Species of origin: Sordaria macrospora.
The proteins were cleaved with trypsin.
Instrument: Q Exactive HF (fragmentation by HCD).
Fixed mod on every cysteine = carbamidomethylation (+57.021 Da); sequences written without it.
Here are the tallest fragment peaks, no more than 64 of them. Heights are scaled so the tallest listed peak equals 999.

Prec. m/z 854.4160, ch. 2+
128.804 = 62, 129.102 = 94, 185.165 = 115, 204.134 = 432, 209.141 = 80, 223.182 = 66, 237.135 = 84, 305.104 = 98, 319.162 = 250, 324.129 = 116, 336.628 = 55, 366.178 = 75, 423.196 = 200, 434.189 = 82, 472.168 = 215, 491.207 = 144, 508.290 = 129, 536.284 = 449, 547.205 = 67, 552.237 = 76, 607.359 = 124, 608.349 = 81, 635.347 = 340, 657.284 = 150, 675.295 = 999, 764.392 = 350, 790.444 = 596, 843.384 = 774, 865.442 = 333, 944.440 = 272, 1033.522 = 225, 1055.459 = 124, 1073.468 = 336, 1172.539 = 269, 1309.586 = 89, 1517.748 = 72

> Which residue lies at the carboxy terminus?
Lysine, K.

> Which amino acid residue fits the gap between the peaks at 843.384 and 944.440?
A difference of 101.056 is observed; it matches threonine (T), residue mass 101.048.

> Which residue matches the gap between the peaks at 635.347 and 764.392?
They sit 129.045 apart, and that matches glutamate (E) (residue mass 129.043).

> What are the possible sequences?
LVGEHVETPAPSGDDGK, probability 0.99

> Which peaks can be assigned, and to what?
y1-H2O 129.102; a2 185.165; y2 204.134; internal HV-CO 209.141; internal HV 237.135; y3 319.162; internal GEH 324.129; internal EHV 366.178; internal VGEH 423.196; y4 434.189; internal PSGDD 472.168; y5 491.207; a5 508.290; b5 536.284; a6 607.359; b6 635.347; y7-H2O 657.284; y7 675.295; b7 764.392; y9 843.384; b8 865.442; y10 944.440; b10 1033.522; y11-H2O 1055.459; y11 1073.468; y12 1172.539; y13 1309.586

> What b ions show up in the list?
b5, b6, b7, b8 and b10.